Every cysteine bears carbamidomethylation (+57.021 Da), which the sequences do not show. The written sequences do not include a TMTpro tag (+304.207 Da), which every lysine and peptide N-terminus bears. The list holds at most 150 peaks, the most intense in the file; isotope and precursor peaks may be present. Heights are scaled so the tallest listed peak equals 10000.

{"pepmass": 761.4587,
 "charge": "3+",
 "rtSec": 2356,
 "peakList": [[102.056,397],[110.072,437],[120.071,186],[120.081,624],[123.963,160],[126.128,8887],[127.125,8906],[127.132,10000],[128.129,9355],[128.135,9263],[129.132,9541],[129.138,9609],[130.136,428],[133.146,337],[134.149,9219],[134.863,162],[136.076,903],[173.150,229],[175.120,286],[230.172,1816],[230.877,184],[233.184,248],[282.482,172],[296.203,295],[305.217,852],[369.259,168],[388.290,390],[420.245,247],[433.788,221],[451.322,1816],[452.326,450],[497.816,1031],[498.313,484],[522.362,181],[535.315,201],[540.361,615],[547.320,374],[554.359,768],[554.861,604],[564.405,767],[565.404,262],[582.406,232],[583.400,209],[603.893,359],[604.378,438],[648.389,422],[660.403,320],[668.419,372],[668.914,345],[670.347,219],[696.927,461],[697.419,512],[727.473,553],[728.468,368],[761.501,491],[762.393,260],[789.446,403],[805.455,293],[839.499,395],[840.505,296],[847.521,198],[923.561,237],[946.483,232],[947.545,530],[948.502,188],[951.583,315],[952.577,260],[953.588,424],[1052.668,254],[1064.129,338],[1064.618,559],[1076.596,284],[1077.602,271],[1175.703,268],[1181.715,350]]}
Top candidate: KEQIVEGYYLK
ID confidence: 99%
Competing matches: none in contention
Elemental formula: C88[13C]21H175N17[15N]6O28
Calculated mass: 2281.3504 Da
Intensity explained: 85%
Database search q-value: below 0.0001
From protein: Ras GTPase-activating protein 1 (Rasa1, E9PYG6)
Protein positions: 419-429
Protein's organism: Mus musculus
Precursor neutral mass: 2281.354 Da
Order taken from the database: none
Peak labels: tag reporter at 127.132; tag reporter at 129.138; tag reporter at 129.132; tag reporter at 128.129; tag reporter at 128.135; tag reporter at 134.149; tag reporter at 127.125; tag reporter at 126.128; y1 at 451.322; b3²⁺ at 497.816; immonium Y at 136.076; tag ion at 305.217; b4²⁺ at 554.359; y2 at 564.405; b4²⁺ M+1 at 554.861; y3 at 727.473; y5 at 947.545; b3²⁺ M+1 at 498.313; b7²⁺ at 696.927; y1 M+1 at 452.326; tag reporter at 130.136; immonium E at 102.056; b6²⁺ at 668.419; b5²⁺ at 603.893; b6²⁺ M+1 at 668.914; tag reporter at 133.146; y6 at 1076.596; y6 M+1 at 1077.602; y2 M+1 at 565.404; b2²⁺ at 433.788; b1²⁺ at 369.259

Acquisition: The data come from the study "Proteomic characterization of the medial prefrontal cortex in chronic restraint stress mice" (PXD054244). Species: Mus musculus. Digest: trypsin. Run on Orbitrap Fusion Lumos.